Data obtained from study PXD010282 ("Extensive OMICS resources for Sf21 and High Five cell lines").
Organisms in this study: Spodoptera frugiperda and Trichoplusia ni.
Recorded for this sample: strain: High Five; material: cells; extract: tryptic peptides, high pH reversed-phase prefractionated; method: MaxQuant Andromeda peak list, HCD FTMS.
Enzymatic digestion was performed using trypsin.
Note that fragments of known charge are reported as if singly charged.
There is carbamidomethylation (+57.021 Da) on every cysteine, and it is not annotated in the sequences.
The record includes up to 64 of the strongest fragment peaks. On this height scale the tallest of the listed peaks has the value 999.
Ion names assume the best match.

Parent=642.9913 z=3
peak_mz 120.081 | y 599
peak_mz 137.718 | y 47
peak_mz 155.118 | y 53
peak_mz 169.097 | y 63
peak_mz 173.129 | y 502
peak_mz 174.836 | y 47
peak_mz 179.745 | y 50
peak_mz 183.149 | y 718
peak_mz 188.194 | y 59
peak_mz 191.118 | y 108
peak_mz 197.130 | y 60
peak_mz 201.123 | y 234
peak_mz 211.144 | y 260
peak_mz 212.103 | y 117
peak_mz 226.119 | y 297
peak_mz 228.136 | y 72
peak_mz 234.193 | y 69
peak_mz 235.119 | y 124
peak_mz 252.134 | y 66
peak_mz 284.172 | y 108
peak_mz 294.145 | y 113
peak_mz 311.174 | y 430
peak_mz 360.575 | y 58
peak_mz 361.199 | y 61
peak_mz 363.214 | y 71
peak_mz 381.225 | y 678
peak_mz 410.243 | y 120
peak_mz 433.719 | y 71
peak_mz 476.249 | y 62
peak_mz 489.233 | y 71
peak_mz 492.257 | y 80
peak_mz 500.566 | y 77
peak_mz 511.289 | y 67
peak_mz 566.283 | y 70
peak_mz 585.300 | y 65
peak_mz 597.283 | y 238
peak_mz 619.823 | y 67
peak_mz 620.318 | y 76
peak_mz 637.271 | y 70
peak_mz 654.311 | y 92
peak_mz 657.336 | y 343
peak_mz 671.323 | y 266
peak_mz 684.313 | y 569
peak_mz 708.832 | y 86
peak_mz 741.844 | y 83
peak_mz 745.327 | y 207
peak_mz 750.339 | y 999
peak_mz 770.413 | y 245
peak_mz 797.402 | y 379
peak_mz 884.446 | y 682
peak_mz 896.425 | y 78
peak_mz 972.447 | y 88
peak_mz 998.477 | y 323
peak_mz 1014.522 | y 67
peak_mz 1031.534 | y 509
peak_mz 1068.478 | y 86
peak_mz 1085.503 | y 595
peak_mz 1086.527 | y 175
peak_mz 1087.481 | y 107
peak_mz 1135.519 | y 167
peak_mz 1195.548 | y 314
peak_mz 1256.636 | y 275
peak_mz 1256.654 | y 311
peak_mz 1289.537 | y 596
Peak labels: 284.172 [y2+], 381.225 [y3+], 191.118 [y3++], 657.336 [y5+], 770.413 [y6+], 884.446 [y7+], 1031.534 [y8+], 1256.636 [y10+], 708.832 [y11++], 212.103 [b2+], 311.174 [b3+], 410.243 [b4+], 511.289 [b5+], 671.323 [b6+], 896.425 [b8+], 363.214 [y3-H2O+], 492.257 [y4-H2O+], 1014.522 [y8-NH3+], 619.823 [y10-H2O++], 620.318 [y10-NH3++], 294.145 [b3-NH3+], 120.081 [imm. F]
First choice: NPVVTCPQFNLFEPHK
Confidence in the match: 0.99
Bond coverage: 11 of 15
Organism: Trichoplusia ni